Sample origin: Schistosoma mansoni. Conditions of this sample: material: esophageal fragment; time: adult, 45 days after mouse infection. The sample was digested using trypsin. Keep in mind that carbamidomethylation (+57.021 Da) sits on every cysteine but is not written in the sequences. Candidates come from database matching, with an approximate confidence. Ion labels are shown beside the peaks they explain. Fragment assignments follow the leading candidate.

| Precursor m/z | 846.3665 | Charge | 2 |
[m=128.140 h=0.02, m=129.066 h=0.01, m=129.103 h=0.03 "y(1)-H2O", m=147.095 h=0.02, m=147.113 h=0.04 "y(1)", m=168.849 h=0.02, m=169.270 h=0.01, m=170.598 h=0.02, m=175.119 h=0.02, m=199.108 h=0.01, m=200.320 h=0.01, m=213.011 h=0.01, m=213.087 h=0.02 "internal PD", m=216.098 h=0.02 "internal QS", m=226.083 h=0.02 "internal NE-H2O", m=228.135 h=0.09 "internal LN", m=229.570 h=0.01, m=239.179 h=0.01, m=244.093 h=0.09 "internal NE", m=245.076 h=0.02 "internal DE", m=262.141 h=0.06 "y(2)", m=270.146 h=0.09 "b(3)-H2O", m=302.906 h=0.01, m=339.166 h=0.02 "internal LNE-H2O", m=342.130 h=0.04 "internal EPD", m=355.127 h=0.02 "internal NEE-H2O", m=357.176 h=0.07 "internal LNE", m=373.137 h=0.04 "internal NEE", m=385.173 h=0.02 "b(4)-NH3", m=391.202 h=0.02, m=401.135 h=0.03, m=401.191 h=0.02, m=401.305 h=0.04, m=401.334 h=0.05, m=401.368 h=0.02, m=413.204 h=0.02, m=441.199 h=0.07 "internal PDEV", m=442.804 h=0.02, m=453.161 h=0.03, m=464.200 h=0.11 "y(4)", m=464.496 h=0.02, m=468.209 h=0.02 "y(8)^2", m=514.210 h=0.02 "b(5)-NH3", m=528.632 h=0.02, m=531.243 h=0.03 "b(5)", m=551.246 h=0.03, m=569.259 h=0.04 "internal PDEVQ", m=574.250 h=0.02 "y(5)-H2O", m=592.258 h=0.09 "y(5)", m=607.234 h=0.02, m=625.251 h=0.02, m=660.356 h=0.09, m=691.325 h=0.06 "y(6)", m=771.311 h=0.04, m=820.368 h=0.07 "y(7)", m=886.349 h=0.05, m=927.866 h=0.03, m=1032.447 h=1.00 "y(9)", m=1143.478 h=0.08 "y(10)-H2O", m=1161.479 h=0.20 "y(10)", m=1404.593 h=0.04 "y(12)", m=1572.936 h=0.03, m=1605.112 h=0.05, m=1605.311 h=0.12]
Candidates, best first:
  SSLNEEPDEVQSDDK 99%
Theoretical neutral mass: 1690.7170 Da
Mass error: +0.9 ppm
Intensity explained: 73%
Cleavages seen: 10 of 14
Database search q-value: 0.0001
Stretches of unproven order: S1-L3, N4-E5, S12-D13